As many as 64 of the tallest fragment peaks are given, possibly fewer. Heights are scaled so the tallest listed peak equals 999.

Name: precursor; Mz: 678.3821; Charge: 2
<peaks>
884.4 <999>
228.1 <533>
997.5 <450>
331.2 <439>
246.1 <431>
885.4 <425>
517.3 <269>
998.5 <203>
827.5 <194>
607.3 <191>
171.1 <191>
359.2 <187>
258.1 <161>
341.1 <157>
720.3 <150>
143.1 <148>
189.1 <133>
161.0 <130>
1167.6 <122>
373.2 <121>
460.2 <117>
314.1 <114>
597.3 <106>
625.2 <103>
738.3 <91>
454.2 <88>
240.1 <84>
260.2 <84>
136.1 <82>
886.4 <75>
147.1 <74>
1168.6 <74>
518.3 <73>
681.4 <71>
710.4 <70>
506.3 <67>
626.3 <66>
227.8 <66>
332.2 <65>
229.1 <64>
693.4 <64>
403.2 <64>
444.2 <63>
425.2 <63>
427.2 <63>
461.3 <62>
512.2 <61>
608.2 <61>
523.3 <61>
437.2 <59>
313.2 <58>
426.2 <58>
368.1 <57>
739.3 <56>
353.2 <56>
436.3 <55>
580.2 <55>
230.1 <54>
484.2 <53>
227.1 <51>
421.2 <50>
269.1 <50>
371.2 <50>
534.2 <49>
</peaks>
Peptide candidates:
* TSGLLGFYGSLIK, 99%
Mods: none
Formula: C64H102N14O18
Calculated mass: 1354.7497 Da
Precursor mass error: -0.0 ppm
Intensity explained: 65%
Cleavages seen: 10 of 12
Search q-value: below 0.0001
Observed mass: 1354.750 Da
Ions assigned: 136.1 [Imm-Y], 147.1 [y1], 161.0 [a2], 171.1 [b2-H2O], 189.1 [b2], 228.1 [b3-H2O], 246.1 [b3], 260.2 [y2], 331.2 [a4], 341.1 [b4-H2O], 359.2 [b4], 373.2 [y3], 444.2 [a5], 454.2 [b5-H2O], 460.2 [y4], 517.3 [y5], 518.3 [y5 iso1], 827.5 [y7], 884.4 [y8], 885.4 [y8 iso1], 997.5 [y9], 998.5 [y9 iso1], 1167.6 [y11], 1168.6 [y11 iso1]

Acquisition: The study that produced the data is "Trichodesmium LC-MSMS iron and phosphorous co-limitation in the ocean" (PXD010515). The sample originates from Trichodesmium erythraeum IMS101. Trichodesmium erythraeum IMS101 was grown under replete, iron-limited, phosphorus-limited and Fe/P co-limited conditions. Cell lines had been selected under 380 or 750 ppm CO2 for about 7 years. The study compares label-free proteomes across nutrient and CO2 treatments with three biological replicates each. Experimental condition: strain: IMS101. The proteins were cleaved with trypsin. Note that the instrument was Orbitrap Fusion. The fragment scans are low resolution (about ±0.5 m/z).